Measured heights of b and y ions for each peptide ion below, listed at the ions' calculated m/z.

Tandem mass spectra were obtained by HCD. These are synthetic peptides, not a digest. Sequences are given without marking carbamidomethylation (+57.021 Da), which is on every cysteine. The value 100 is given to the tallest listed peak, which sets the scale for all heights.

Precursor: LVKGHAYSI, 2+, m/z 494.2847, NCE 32
110.071	11	imm. H
132.102	39	y1+
213.160	22	b2+
219.134	68	y2+
268.171	17	b5++
303.690	11	b6++
385.221	10	b7++
428.737	11	b8++
437.743	16	y8++
535.335	12	b5+
606.372	23	b6+
647.315	11	y6+
769.436	21	b7+
775.410	100	y7+
856.468	10	b8+
874.478	24	y8+

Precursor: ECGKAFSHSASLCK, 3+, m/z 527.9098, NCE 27
147.113	21	y1+
290.081	14	b2+
307.143	21	y2+
401.697	29	y7++
445.213	21	y8++
459.200	14	b8++
502.716	14	b9++
507.260	21	y4+
518.748	14	y9++
554.266	36	y10++
578.297	36	y5+
618.314	7	y11++
646.824	100	y12++
665.329	79	y6+
718.308	14	b13++
726.840	14	y13++

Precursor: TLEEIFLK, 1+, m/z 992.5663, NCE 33
147.113	17	y1+
215.139	32	b2+
260.197	20	y2+
344.182	33	b3+
407.265	56	y3+
473.224	100	b4+
520.349	31	y4+
586.308	40	b5+
649.392	14	y5+
733.377	23	b6+
778.435	11	y6+
846.461	4	b7+

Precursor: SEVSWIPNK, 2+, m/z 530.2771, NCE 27
147.113	4	y1+
217.082	99	b2+
261.156	4	y2+
316.150	17	b3+
329.190	2	y5++
358.208	100	y3+
372.706	1	y6++
403.182	7	b4+
422.240	6	y7++
471.293	18	y4+
589.262	3	b5+
657.372	23	y5+
702.346	3	b6+
744.404	78	y6+
843.472	64	y7+

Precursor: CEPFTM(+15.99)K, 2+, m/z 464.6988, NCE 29
147.113	10	y1+
290.081	43	b2+
294.148	10	y2+
320.162	26	y5++
387.133	1	b3+
395.196	20	y3+
542.264	10	y4+
639.317	100	y5+
768.360	2	y6+

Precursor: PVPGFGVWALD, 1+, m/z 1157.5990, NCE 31
197.128	8	b2+
498.271	8	b5+
504.245	10	y4+
555.293	14	b6+
654.361	18	b7+
840.440	11	b8+
911.477	20	b9+
961.478	100	y9+
1024.562	7	b10+

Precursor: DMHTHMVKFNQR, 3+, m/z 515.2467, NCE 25
346.696	40	y5++
377.144	20	b6++
384.134	20	b3+
461.750	20	y7++
530.279	20	y8++
564.289	80	y4+
580.803	100	y9++
649.333	100	y10++
692.384	60	y5+
852.349	40	b7+

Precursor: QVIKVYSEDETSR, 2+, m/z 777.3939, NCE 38
175.119	20	y1+
228.134	44	b2+
262.151	3	y2+
341.218	9	b3+
363.199	15	y3+
492.241	42	y4+
568.382	2	b5+
607.268	20	y5+
736.311	6	y6+
823.343	37	y7+
986.406	100	y8+
1085.475	74	y9+
1213.570	38	y10+
1326.654	24	y11+